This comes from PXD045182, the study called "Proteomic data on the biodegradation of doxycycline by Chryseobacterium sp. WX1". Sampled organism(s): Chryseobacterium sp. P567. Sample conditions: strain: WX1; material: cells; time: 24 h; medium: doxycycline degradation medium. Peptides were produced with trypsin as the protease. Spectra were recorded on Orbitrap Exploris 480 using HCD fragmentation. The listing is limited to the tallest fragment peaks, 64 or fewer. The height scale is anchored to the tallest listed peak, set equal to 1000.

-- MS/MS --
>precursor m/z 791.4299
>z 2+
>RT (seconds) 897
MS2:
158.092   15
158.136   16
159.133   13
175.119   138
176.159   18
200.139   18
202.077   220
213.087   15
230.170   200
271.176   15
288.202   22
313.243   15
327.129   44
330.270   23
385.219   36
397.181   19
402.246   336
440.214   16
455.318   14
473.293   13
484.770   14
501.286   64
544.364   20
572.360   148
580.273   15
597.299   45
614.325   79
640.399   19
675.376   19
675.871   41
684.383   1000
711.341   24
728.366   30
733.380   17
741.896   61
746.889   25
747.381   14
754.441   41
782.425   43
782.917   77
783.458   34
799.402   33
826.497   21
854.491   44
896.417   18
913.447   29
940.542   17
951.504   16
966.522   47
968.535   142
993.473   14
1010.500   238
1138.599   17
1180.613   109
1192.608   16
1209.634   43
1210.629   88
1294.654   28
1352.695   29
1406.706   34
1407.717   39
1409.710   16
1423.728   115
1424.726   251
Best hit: VDK(+229.16)PNANPDNIR
Posterior probability: 0.99
Formula: C64[13C]4H113N20[15N]O22 | Theoretical neutral mass: 1580.8474 Da | Matched intensity: 73% | Backbone bonds with an ion: 10 of 11 | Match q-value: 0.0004 | Residues whose order the peaks leave open: P8-D9
Labelled peaks: 684.383 y10++, 402.246 y3, 1010.500 y9, 230.170 whole tag, 572.360 b3, 968.535 b7, 175.119 y1, 1180.613 b9, 614.325 y5, 782.917 p-NH3++, 741.896 y11++, 597.299 y5-NH3, 854.491 b6, 327.129 internal NPD, 782.425 p-H2O++, 675.871 y10-NH3++, 385.219 y3-NH3, 783.458 b5, 799.402 y7, 728.366 y6, 913.447 y8, 1294.654 b10, 711.341 y6-NH3, 288.202 y2, 826.497 a6, 544.364 a3, 397.181 internal PNAN, 675.376 y10-H2O++, 640.399 internal K(+229.16)PNA, 896.417 y8-NH3, 733.380 y11-NH3++, 940.542 a7, 951.504 b7-NH3, 440.214 internal PDNI, 213.087 internal PD, 158.092 y1-NH3, 271.176 y2-NH3, 993.473 y9-NH3, 455.318 internal K(+229.16)P, 484.770 b7++, 473.293 internal DK(+229.16)